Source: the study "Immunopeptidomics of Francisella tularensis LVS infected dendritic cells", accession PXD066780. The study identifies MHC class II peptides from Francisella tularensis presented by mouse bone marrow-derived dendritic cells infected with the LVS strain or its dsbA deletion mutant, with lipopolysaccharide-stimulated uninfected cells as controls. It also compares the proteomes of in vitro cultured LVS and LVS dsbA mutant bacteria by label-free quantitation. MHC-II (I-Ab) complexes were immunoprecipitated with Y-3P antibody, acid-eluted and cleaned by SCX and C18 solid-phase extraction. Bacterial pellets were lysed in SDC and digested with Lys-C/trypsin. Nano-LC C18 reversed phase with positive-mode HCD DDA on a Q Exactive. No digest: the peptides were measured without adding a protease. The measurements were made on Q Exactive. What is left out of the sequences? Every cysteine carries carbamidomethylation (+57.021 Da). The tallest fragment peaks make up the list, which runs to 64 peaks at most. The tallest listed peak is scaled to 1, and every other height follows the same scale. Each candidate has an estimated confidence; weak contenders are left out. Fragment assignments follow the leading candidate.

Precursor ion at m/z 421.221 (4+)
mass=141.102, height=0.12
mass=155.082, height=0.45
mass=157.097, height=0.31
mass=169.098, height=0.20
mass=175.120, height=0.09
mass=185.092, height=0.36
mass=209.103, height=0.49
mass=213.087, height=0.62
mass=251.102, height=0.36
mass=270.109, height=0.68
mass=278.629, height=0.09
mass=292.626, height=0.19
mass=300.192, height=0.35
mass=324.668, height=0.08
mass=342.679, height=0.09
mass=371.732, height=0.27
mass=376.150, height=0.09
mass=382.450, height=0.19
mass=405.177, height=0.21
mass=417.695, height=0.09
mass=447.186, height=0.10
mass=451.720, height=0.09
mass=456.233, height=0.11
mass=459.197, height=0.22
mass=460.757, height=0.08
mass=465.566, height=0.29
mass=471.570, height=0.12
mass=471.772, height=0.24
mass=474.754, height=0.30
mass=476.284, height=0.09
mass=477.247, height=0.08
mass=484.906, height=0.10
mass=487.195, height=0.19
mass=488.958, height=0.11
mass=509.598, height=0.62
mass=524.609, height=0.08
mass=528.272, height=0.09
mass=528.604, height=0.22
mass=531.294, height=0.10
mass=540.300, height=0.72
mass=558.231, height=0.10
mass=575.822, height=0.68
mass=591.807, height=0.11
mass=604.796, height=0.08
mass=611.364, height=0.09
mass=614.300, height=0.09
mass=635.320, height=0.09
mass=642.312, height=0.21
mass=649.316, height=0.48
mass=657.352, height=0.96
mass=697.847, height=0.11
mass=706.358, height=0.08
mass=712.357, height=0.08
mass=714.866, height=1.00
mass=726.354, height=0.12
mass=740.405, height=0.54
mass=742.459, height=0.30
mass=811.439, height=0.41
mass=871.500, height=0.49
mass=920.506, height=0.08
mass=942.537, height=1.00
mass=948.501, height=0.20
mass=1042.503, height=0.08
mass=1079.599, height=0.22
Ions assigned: y9 (942.537), y13 2+ (714.866), y12 2+ (657.352), y10 2+ (540.300), y11 2+ (575.822), GPD internal (270.109), PD internal (213.087), y8 (871.500), AH internal (209.103), GP internal (155.082), SP internal (185.092), y3 (300.192), b2 (157.097), y7 (742.459), y7 2+ (371.732), y9 2+ (471.772), y10 (1079.599), PA internal (169.098), DYAH internal (487.195), PA-CO internal (141.102), PDYA internal (447.186), y10-H2O 2+ (531.294), PDY internal (376.150), y15 3+ (528.272), y13-NH3 2+ (706.358)
Matches: {"VGPDYAHAEARKSPAL": "99%"}
Molecular formula: C74H116N22O23; Intensity explained: 60%; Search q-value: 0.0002; Residues the ladder does not order: A10-S13, P14-L16